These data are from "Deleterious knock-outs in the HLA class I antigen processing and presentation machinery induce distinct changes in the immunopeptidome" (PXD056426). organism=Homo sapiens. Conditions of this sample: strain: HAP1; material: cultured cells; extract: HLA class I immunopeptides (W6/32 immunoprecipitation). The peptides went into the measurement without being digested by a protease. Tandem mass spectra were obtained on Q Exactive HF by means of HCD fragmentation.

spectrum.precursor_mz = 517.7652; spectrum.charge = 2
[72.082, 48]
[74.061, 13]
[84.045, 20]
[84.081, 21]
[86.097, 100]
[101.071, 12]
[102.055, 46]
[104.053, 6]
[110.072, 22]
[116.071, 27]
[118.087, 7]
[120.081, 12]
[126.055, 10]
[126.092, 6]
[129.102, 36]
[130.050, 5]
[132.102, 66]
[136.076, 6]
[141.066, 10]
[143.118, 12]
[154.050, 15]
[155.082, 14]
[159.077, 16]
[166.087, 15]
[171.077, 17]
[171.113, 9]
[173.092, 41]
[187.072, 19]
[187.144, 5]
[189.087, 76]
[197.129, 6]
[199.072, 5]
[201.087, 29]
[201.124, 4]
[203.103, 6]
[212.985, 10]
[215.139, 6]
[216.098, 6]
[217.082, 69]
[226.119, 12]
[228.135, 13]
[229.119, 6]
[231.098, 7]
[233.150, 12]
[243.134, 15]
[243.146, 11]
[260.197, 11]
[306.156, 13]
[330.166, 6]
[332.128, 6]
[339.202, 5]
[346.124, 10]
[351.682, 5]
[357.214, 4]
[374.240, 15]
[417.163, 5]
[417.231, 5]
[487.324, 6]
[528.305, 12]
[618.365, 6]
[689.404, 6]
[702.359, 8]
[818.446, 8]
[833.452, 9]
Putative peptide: SEEAMINKL
Assignment confidence: 99%
Other possibilities: none
Modified residues: none | Theoretical neutral mass: 1033.5114 Da | Bonds covered: 7 of 8 | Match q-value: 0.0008 | Source protein: Cullin-2 (CUL2, Q13617) | Residues: 453-461
Assigned peaks: Imm-L/I (86.097); a2 (189.087); b2 (217.082); y1 (132.102); Imm-E (102.055); Imm-K-NH3 (84.081); Imm-E-H2O (84.045); y3 (374.240); y2 (260.197); b3 (346.124); y7 (818.446); internal EAM (332.128); y4 (487.324); Imm-M (104.053); y6 (689.404); y5 (618.365); b2-H2O (199.072); b4 (417.163); y3-NH3 (357.214)